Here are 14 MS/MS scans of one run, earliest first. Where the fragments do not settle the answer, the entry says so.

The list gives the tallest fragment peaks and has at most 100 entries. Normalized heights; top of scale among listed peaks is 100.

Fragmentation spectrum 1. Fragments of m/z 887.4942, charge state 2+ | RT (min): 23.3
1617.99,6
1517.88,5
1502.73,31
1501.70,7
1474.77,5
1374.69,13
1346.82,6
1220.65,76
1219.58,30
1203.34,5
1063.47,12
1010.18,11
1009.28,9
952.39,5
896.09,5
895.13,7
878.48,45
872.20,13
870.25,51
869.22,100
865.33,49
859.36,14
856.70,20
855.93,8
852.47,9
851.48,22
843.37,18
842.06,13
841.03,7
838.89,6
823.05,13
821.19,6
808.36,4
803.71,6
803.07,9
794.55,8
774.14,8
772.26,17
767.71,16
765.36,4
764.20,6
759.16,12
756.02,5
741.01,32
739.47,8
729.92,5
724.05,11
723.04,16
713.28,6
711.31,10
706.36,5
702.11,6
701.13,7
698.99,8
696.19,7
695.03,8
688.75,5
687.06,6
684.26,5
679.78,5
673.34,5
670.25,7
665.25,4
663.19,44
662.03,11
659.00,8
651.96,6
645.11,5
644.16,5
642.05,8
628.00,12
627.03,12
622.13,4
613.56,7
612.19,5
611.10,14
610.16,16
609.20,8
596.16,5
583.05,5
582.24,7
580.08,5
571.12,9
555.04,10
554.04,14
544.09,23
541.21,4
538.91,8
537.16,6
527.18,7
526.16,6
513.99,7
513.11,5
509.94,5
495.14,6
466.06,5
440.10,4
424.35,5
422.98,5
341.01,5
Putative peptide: APAGTRPIGGPSPTIQPR via the M+1 peak
Confidence: firm
Not ruled out: none
Bond coverage: 9 of 17
Assignments:
- 495.14: y4-H2O
- 513.11: y4
- 526.16: a6
- 537.16: b6-NH3
- 554.04: b6
- 610.16: y12++
- 711.31: y6
- 767.71: y15++
- 803.07: y16++
- 851.48: y17++
- 952.39: y9
- 1009.28: y10
- 1219.58: y12
- 1501.70: b16

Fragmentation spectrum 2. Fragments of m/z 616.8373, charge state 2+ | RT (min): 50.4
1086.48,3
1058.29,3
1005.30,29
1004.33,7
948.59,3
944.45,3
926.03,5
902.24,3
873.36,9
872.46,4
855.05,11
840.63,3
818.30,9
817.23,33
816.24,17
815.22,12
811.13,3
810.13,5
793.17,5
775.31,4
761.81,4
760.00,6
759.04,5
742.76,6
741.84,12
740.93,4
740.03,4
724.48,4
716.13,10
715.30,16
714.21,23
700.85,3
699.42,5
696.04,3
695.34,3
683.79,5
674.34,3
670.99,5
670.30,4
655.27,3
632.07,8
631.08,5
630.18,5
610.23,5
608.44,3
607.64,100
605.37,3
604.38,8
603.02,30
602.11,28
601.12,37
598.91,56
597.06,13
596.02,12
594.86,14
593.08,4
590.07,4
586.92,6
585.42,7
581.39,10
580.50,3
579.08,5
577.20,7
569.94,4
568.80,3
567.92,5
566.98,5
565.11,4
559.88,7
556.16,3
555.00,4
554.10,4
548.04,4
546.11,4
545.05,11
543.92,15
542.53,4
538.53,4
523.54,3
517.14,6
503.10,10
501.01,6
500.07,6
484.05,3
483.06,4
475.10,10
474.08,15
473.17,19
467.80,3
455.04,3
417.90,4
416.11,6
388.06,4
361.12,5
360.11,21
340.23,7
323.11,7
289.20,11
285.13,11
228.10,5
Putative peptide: LNGMTIGALANR via the M+2 peak
Confidence: firm
Not ruled out: none
Bond coverage: 9 of 11
Assignments:
- 228.10: b2
- 285.13: b3
- 289.20: y2
- 360.11: y3
- 361.12: y3 isotope
- 388.06: a4
- 416.11: b4
- 473.17: y4
- 500.07: b5-NH3
- 517.14: b5
- 543.92: y5
- 601.12: y6
- 607.64: parent-NH3++
- 630.18: b6
- 714.21: y7
- 815.22: y8

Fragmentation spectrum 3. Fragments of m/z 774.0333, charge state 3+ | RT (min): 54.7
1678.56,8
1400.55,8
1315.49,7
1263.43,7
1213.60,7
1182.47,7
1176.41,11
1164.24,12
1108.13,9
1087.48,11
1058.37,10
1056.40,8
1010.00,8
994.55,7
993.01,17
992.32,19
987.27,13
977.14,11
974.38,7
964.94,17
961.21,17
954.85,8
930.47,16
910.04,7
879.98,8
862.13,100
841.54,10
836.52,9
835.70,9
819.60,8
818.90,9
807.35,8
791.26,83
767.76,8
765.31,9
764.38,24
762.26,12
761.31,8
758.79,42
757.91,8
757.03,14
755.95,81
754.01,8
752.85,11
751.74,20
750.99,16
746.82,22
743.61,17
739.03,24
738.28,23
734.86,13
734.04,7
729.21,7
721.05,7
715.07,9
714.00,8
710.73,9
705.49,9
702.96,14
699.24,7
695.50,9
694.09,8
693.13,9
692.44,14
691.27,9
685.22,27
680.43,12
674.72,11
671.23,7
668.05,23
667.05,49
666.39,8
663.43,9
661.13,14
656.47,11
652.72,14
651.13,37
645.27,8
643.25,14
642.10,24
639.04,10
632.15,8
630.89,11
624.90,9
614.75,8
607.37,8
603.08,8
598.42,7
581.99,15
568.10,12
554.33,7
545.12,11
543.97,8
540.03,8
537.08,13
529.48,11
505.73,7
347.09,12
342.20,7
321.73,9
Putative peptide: C[+125.0477]HTNTC[+125.0477]PVGVATQDPELRK via the M+1 peak
Confidence: fair
Not ruled out: C[+125.0477]HTN[+0.9840]TC[+125.0477]PVGVATQDPELRK, speculative
A deamidated peptide is hard to tell from a heavier isotope of the unmodified one.
Assignments under the best match:
- 321.73: y5++
- 529.48: y9++
- 598.42: y11-H2O++
- 607.37: y11++
- 632.15: b10++
- 667.05: b11++
- 705.49: y13++
- 767.76: parent-H2O+++
- 819.60: y14++
- 1087.48: b18++
- 1213.60: y11
- 1315.49: b11-H2O

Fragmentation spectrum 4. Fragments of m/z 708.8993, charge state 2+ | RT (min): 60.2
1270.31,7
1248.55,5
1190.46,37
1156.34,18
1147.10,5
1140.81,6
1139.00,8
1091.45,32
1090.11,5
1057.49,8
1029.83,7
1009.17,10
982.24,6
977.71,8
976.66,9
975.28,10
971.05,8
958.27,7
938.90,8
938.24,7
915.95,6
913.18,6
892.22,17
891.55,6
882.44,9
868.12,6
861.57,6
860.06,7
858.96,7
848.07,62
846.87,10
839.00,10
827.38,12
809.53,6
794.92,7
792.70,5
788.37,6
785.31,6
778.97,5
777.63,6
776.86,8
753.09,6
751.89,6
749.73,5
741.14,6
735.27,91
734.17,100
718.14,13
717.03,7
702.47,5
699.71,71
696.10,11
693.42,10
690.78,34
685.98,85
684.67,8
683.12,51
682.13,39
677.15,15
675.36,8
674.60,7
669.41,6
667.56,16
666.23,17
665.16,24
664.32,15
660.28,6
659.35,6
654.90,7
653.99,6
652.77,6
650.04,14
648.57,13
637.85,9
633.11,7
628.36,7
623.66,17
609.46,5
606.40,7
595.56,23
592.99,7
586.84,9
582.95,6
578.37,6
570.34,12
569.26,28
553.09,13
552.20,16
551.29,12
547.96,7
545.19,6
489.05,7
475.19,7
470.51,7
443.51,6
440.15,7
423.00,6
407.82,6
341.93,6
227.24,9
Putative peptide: IIVNEIPYN[+0.9840]VNK
Confidence: fair
Not ruled out: IIVNEIPYNVN[+0.9840]K, speculative
Assignments under the best match:
- 227.24: b2
- 423.00: b4-NH3
- 440.15: b4
- 475.19: y4
- 551.29: b5-H2O
- 552.20: b5-NH3
- 569.26: b5
- 570.34: b5 isotope
- 586.84: y10-H2O++
- 664.32: b6-H2O
- 665.16: b6-NH3
- 682.13: b6
- 699.71: parent-H2O++
- 718.14: y6-NH3
- 735.27: y6
- 848.07: y7
- 1057.49: b9
- 1091.45: y9
- 1156.34: b10
- 1190.46: y10

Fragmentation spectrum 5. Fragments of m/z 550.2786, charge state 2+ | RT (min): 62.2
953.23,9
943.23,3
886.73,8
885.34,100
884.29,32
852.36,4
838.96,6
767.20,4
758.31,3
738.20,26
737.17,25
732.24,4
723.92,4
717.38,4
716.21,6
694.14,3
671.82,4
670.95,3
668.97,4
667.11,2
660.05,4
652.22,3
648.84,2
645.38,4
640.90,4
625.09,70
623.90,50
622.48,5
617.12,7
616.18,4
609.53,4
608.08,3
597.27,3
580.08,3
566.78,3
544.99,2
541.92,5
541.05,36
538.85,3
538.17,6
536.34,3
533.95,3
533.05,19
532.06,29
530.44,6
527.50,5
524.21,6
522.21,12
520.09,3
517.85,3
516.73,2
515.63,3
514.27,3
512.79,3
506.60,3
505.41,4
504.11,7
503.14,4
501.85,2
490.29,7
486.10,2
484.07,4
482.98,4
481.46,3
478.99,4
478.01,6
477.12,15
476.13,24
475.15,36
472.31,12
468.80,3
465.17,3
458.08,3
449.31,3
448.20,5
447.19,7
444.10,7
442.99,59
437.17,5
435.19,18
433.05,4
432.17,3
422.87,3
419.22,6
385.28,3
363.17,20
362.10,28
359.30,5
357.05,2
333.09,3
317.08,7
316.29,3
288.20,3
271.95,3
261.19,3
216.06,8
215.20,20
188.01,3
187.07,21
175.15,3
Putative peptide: DVFIFNDTK via the M+1 peak
Confidence: good
Not ruled out: DVFIFN[+0.9840]DTK, speculative
A deamidated peptide is hard to tell from a heavier isotope of the unmodified one.
Bond coverage: 3 of 8
Assignments under the best match:
- 187.07: a2
- 215.20: b2
- 362.10: b3
- 442.99: y7++
- 475.15: b4
- 541.05: parent-H2O++
- 623.90: y5
- 737.17: y6
- 884.29: y7

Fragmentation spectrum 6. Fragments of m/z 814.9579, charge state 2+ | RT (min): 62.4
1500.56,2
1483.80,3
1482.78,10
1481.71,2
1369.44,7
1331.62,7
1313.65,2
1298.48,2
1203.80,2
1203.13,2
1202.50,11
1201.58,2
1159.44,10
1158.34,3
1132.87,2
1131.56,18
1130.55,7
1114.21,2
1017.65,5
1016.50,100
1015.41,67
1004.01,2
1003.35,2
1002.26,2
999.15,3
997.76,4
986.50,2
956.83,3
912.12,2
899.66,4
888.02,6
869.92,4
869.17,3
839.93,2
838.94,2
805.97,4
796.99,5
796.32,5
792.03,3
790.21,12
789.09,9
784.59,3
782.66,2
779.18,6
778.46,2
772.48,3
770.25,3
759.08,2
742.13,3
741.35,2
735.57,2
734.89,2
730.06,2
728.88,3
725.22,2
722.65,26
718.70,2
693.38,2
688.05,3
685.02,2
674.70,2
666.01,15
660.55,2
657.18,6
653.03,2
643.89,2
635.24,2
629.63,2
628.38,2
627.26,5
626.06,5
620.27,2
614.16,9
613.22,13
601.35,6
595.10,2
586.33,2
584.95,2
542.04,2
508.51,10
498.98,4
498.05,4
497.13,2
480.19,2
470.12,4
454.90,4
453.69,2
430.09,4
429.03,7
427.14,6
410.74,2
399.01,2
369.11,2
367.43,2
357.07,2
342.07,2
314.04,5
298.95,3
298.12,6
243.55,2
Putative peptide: ALLEADPEYRPILK via the M+1 peak
Confidence: firm
Not ruled out: none
Bond coverage: 6 of 13
Assignments:
- 298.12: b3
- 427.14: b4
- 508.51: y8++
- 601.35: y10++
- 613.22: b6
- 666.01: y11++
- 722.65: y12++
- 1015.41: y8
- 1130.55: y9
- 1201.58: y10
- 1481.71: b13

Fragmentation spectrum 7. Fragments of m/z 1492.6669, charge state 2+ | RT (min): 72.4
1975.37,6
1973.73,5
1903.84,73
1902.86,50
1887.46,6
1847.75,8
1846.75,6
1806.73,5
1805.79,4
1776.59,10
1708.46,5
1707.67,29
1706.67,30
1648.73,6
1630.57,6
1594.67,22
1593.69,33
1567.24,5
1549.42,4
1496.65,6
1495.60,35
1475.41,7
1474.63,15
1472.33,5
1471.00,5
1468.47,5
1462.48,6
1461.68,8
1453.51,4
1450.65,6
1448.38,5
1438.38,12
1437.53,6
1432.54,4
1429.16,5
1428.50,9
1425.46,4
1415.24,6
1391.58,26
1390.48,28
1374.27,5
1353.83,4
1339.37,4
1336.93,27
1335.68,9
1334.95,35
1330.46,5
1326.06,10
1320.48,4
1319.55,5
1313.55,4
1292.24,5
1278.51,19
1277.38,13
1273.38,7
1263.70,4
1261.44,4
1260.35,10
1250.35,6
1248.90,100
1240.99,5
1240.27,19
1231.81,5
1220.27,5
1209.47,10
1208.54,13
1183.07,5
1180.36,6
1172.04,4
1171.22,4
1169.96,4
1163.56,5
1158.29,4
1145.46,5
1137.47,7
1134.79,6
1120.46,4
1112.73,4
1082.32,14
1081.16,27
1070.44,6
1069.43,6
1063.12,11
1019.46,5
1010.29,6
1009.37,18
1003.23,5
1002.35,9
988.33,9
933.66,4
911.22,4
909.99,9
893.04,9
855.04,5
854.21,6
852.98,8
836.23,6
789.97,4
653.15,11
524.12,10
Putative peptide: WEGDGN[+0.9840]GHC[+125.0477]PVLVGTQAQVQEEYEGR
Confidence: fair
Not ruled out: WEGDGNGHC[+125.0477]PVLVGTQAQVQEEYEGR via the M+1 peak, speculative
A deamidated peptide is hard to tell from a heavier isotope of the unmodified one.
Assignments under the best match:
- 524.12: y4
- 653.15: y5
- 836.23: b8-H2O
- 988.33: b18++
- 1009.37: y8
- 1010.29: y8 isotope
- 1120.46: y9-NH3
- 1137.47: y9
- 1208.54: y10
- 1209.47: y10 isotope
- 1240.27: y22-H2O++
- 1248.90: y22++
- 1250.35: a11
- 1260.35: b11-H2O
- 1278.51: b11
- 1319.55: y11-NH3
- 1320.48: y11-NH3 isotope
- 1326.06: y24-H2O++
- 1334.95: y24++
- 1437.53: y12
- 1593.69: y14
- 1594.67: y14 isotope
- 1630.57: b15-H2O
- 1648.73: b15
- 1706.67: y15
- 1707.67: y15 isotope
- 1776.59: b16
- 1805.79: y16
- 1806.73: y16 isotope
- 1847.75: b17
- 1902.86: y17

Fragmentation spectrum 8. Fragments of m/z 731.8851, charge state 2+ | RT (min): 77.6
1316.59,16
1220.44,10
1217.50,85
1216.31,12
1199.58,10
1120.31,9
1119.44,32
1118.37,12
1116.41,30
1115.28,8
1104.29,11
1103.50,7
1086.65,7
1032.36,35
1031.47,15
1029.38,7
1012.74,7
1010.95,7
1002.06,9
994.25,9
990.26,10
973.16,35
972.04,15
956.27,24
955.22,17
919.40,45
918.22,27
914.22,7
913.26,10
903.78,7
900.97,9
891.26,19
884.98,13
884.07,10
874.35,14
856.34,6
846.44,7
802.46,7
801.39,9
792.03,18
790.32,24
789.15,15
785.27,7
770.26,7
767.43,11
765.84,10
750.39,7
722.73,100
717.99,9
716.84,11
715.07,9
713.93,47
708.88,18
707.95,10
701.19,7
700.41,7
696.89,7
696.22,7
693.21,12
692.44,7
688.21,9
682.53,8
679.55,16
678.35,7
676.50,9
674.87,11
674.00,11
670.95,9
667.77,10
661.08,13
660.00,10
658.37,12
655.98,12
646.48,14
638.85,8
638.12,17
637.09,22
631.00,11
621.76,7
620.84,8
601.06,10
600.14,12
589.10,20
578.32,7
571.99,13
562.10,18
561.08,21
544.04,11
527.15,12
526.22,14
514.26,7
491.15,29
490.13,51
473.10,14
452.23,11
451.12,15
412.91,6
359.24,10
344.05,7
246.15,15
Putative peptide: AGNTSLEEVAMIVK via the M+1 peak
Confidence: firm
Not ruled out: none
Bond coverage: 9 of 13
Assignments:
- 246.15: y2
- 344.05: b4
- 359.24: y3
- 412.91: b5-H2O
- 473.10: y4-NH3
- 490.13: y4
- 544.04: b6
- 561.08: y5
- 655.98: b7-NH3
- 660.00: y6
- 785.27: b8-NH3
- 789.15: y7
- 918.22: y8
- 955.22: b10-NH3
- 1031.47: y9
- 1103.50: b11
- 1118.37: y10
- 1216.31: b12

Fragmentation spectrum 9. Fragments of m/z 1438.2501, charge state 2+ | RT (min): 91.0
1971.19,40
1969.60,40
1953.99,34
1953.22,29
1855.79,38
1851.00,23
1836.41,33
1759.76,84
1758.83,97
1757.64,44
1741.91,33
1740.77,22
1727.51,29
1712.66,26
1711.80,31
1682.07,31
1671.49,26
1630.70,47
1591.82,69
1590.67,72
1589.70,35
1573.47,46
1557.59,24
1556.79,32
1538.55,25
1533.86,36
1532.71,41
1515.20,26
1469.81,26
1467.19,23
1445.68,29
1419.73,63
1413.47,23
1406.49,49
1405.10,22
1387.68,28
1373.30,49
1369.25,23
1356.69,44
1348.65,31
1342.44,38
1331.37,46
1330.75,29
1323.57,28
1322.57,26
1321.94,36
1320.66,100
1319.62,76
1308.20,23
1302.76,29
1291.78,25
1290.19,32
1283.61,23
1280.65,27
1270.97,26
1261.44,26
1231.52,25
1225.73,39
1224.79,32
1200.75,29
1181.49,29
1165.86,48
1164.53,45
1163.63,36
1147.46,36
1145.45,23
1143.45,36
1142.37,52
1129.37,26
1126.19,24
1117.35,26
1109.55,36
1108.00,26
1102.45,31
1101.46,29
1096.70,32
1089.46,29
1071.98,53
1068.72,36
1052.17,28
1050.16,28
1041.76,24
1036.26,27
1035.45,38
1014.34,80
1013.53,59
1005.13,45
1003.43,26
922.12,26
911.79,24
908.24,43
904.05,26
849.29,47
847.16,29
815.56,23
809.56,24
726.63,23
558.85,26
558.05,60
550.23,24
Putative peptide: N[+0.9840]VTVTAFDGPNPAGNVGVQINHISPINK via the M+1 peak
Confidence: speculative
Not ruled out: NVTVTAFDGPN[+0.9840]PAGNVGVQINHISPINK via the M+1 peak, speculative; NVTVTAFDGPNPAGN[+0.9840]VGVQINHISPINK via the M+1 peak, speculative; NVTVTAFDGPNPAGNVGVQINHISPINK via the M+2 peak, speculative
A deamidated peptide is hard to tell from a heavier isotope of the unmodified one.
Assignments under the best match:
- 849.29: b8
- 1003.43: b10
- 1013.53: y20++
- 1035.45: y9
- 1036.26: y9 isotope
- 1089.46: a11
- 1102.45: b22++
- 1117.35: b11
- 1145.45: y10-H2O
- 1163.63: y10
- 1319.62: y12
- 1330.75: y26++
- 1342.44: b14
- 1532.71: y14
- 1533.86: y14 isotope
- 1538.55: b16-NH3
- 1589.70: y15
- 1711.80: b18
- 1712.66: b18 isotope

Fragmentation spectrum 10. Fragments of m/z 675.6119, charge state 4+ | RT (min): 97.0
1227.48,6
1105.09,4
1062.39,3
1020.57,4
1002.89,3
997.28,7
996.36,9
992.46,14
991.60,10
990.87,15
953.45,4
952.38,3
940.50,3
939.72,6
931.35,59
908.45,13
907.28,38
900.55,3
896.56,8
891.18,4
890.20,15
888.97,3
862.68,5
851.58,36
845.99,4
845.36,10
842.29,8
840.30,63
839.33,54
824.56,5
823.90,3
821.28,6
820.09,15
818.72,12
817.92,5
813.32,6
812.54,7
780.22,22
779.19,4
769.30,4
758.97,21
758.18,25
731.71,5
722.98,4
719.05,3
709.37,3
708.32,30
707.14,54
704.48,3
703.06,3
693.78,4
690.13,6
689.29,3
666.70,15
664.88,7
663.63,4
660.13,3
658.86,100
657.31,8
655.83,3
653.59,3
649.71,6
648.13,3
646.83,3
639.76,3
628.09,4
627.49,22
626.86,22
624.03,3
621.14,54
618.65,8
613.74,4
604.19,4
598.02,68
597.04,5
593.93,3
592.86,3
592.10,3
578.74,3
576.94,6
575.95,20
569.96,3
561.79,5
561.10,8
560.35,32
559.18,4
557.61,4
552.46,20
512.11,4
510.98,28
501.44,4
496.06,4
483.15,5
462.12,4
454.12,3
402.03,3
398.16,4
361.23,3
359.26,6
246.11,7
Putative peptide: RVAVQSLHVIPGEEYLSLMNTDVK via the M+1 peak
Confidence: firm
Not ruled out: none
Bond coverage: 10 of 23
Assignments:
- 246.11: y2
- 462.12: y4
- 510.98: y9++
- 552.46: b10++
- 560.35: b15+++
- 575.95: y5
- 576.94: y5 isotope
- 598.02: b16+++
- 626.86: b17+++
- 707.14: y6
- 708.32: y6 isotope
- 758.18: b14++ or y20+++
- 780.22: b21+++
- 820.09: y7
- 821.28: y7 isotope
- 840.30: b15++
- 851.58: b23+++
- 890.20: y8-NH3
- 891.18: y8-NH3 isotope
- 907.28: y8
- 908.45: y8 isotope
- 931.35: b17-H2O++ or b17-NH3++
- 996.36: b18++

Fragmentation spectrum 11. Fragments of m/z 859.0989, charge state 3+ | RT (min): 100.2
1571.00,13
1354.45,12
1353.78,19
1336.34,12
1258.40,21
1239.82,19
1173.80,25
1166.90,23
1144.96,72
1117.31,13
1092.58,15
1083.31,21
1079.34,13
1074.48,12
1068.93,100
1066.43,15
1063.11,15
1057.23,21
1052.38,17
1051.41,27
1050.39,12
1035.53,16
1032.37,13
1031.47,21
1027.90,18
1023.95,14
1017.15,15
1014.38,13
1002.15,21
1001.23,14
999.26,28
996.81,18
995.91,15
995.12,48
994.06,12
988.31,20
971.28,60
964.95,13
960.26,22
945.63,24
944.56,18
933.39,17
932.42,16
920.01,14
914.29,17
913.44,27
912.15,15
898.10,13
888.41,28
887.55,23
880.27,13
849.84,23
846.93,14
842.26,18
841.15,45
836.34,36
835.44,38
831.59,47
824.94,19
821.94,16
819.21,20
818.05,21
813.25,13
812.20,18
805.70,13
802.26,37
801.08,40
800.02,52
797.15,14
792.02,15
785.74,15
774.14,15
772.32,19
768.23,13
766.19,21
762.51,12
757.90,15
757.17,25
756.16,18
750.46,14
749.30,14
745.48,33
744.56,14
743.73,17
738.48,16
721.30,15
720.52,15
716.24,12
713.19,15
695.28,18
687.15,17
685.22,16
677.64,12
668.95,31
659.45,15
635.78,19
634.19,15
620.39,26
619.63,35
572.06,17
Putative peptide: TGQWIVENHGVDPDILIDNDPVK via the M+1 peak
Confidence: tentative
Not ruled out: none
Assignments:
- 619.63: y11++
- 668.95: b12++
- 677.64: y12++
- 685.22: b6
- 687.15: y6
- 831.59: b15++
- 913.44: y8
- 914.29: y8 isotope
- 944.56: b17++
- 945.63: y17++
- 995.12: y18++
- 1002.15: b18++
- 1144.96: y20++
- 1353.78: y12

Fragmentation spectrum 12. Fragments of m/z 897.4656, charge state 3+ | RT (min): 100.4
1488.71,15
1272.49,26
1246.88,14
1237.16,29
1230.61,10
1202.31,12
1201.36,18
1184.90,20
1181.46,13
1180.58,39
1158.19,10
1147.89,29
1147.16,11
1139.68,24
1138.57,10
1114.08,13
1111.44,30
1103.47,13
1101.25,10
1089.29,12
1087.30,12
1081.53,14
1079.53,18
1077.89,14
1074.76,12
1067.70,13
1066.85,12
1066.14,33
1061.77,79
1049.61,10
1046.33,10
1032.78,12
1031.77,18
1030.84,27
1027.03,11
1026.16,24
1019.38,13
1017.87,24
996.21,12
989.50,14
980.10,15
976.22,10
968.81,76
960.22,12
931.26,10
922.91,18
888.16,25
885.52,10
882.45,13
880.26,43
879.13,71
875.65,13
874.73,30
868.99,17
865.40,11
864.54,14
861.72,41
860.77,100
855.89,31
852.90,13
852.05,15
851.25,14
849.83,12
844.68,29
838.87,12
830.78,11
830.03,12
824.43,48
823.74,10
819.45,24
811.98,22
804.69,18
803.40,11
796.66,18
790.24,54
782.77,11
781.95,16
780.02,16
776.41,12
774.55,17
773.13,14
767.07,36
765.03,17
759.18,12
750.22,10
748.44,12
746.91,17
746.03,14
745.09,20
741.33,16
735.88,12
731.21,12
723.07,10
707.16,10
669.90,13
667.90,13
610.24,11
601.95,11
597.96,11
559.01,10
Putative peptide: GTYFVADTLINRHPDTDTLIDIAK via the M+1 peak
Confidence: good
Not ruled out: none
Bond coverage: 7 of 23
Assignments:
- 745.09: b13++
- 851.25: b15++
- 855.89: b8
- 968.81: b9 or y17++
- 1061.77: y19++
- 1066.14: b19++
- 1111.44: y20++
- 1184.90: y21++ or y11-NH3
- 1272.49: b23++

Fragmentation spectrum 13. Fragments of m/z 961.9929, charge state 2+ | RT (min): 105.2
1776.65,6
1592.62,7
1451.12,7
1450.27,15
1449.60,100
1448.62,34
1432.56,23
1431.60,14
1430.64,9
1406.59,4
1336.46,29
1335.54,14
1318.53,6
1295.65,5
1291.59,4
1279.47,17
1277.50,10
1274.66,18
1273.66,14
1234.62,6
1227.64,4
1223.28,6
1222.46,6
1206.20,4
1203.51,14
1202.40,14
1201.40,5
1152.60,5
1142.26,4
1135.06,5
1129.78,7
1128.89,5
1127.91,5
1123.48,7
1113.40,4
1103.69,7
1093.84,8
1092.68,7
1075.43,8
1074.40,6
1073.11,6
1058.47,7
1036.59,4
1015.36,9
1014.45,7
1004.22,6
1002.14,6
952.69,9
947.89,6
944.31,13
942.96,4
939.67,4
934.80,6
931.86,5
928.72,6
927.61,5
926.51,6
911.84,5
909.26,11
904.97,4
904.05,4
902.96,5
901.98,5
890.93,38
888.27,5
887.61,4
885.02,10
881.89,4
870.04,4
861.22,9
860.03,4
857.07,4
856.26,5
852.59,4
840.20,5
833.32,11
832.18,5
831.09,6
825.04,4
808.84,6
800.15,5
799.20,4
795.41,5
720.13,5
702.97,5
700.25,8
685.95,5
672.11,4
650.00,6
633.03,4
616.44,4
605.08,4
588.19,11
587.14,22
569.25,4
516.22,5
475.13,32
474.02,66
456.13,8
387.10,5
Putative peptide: NSDLSEYVSQVLIPTEK via the M+1 peak
Confidence: firm
Not ruled out: none
Bond coverage: 7 of 16
Assignments:
- 456.13: y4-H2O
- 474.02: y4
- 569.25: y5-H2O
- 587.14: y5
- 588.19: y5 isotope
- 700.25: y6
- 861.22: y15++
- 952.69: parent-H2O++
- 1014.45: y9
- 1113.40: y10
- 1123.48: b10
- 1222.46: b11
- 1318.53: b12-NH3
- 1335.54: b12
- 1430.64: b13-H2O
- 1431.60: b13-NH3
- 1448.62: b13

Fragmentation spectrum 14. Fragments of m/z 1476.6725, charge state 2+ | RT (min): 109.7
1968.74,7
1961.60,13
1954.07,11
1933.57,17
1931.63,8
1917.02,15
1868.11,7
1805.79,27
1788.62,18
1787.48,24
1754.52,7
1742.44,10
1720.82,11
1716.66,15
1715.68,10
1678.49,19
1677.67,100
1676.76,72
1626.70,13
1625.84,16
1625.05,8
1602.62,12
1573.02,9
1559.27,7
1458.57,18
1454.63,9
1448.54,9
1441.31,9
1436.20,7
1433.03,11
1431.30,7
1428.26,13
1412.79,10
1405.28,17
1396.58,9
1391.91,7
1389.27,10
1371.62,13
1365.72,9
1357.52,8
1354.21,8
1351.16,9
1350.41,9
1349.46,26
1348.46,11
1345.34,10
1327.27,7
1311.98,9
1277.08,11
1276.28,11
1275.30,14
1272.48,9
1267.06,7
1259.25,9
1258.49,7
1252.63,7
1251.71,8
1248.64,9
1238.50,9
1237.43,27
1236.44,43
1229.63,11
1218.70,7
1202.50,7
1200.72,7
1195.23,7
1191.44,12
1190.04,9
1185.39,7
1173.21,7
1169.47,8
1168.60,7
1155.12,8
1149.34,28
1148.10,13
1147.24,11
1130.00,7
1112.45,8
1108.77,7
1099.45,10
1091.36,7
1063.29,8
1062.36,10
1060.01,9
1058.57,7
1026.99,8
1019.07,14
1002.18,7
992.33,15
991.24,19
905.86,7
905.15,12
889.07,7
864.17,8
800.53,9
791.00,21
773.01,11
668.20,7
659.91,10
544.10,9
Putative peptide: NDMEAVIDMQQPTEISSASISTC[+125.0477]VEK via the M+1 peak
Confidence: good
Not ruled out: none
Bond coverage: 11 of 25
Assignments:
- 544.10: b5-NH3
- 659.91: b6
- 773.01: b7
- 791.00: y6
- 991.24: y8
- 992.33: y8 isotope
- 1002.18: b9-NH3
- 1019.07: b9
- 1062.36: y9
- 1147.24: b10
- 1149.34: y10
- 1236.44: y11
- 1237.43: y11 isotope
- 1258.49: b11-NH3
- 1275.30: b11
- 1276.28: b11 isotope
- 1349.46: y12
- 1350.41: y12 isotope
- 1602.62: b14
- 1676.76: y15
- 1715.68: b15

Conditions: Cleavage enzyme: trypsin. Spectra were recorded on Orbitrap Fusion Lumos using CID fragmentation. Fragment m/z values are accurate only to about 0.5.